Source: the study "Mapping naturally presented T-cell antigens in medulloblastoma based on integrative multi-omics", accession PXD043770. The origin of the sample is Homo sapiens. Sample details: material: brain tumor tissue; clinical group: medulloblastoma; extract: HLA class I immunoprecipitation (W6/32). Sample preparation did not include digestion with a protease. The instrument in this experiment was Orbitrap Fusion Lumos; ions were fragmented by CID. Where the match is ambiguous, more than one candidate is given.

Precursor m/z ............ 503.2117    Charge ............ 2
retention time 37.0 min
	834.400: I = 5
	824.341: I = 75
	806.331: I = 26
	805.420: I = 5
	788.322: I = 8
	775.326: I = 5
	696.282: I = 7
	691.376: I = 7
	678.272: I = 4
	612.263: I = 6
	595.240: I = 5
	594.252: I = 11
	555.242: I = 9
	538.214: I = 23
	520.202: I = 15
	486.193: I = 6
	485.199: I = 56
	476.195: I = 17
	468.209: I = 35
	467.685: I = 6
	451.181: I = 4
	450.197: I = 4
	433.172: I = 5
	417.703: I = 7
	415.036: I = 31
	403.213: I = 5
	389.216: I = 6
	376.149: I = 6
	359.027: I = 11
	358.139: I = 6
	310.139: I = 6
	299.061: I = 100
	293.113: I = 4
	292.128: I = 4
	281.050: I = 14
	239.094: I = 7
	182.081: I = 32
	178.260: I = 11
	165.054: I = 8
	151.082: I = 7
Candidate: ETYGSGTQY (0.99)
Chemical formula: C43H60N10O18
Bond coverage: 7 of 8
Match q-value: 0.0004
Protein match: Vacuolar protein-sorting-associated protein 36 (VPS36, Q86VN1)
Position in protein: 233-241
Precursor neutral mass: 1004.409 Da
Stretches of unproven order: E1-T2
Identified fragments:
- 182.08: y1+
- 292.13: y2-H2O+
- 293.11: y2-NH3+
- 310.14: y2+
- 376.15: b3-H2O+
- 433.17: b4-H2O+
- 450.20: y4-H2O+
- 451.18: b4+
- 468.21: y4+
- 520.20: b5-H2O+
- 538.21: b5+
- 555.24: y5+
- 594.25: y6-H2O+
- 595.24: b6+
- 612.26: y6+
- 678.27: b7-H2O+
- 696.28: b7+
- 775.33: y7+
- 806.33: b8-H2O+
- 824.34: b8+